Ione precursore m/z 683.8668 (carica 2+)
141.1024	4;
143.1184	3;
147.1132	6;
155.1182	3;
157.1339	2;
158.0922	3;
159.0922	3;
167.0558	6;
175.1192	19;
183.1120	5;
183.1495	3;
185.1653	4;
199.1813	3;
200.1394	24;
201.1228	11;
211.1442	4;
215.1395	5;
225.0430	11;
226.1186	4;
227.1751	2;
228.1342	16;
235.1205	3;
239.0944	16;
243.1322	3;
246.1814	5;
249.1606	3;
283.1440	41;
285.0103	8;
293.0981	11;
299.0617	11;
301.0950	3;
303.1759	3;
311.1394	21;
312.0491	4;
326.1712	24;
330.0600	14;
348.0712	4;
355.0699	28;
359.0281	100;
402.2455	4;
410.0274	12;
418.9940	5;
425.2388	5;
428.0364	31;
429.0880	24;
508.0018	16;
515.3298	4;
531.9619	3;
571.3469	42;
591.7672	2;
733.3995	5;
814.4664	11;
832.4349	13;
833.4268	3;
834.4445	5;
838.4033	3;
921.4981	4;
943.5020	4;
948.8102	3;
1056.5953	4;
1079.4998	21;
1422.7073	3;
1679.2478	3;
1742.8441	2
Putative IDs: {"FYIESGVPIDVK": 0.50, "FYLESGVPIDVK": 0.50}
These differ only by I and L, which have the same mass.
Ion assignments (first sequence):
- y1 +K, 147.1132
- y2 +V, 246.1814
- y5 +PID, 571.3469
- y8 +SGV, 814.4664
- y9 +E, 943.5020
- y10 +I, 1056.5953
- b2 +FY, 311.1394
- a2, 283.1440

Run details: The digesting enzyme was trypsin.